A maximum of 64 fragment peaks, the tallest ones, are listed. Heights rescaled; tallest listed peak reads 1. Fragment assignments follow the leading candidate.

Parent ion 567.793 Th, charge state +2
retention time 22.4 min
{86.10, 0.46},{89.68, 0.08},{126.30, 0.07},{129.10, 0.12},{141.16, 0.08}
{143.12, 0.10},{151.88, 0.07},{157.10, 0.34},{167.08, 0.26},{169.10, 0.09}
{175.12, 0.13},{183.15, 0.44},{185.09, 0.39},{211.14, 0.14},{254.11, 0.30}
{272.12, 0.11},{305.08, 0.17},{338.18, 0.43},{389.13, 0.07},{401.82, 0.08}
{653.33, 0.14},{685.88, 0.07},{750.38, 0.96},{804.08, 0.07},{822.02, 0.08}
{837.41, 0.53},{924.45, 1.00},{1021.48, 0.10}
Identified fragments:
175.12	y_1 +R
338.18	y_2 +Y
653.33	y_5 +SVE
750.38	y_6 +P
837.41	y_7 +S
924.45	y_8 +S
1021.48	y_9 +P
211.14	b_2 +LP
183.15	a_2
157.10	int PS-CO
167.08	int PS-H2O
185.09	int PS
254.11	int PSS-H2O
272.12	int PSS
86.10	imm. L/I
Top hit: LPSSPSVEYR
Confidence: 99%
PTMs: none
Theoretical neutral mass: 1133.5717 Da
Share of listed intensity explained: 84%
Cleavages seen: 7 of 9
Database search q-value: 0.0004
Protein match: Arginine biosynthesis bifunctional protein ArgJ, mitochondrial (SMACR_03990, A0A8S8ZZZ4)
Taxon: Sordaria macrospora
Observed mass: 1133.571 Da
Order not shown by the fragments: S6-E8

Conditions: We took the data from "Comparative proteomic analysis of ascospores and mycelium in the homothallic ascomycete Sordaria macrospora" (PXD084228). Origin (species): Sordaria macrospora. Sample details: genotype: wild type; medium: SWG medium. Peptides were generated by digestion with trypsin. Spectra from Q Exactive HF, fragmentation method HCD.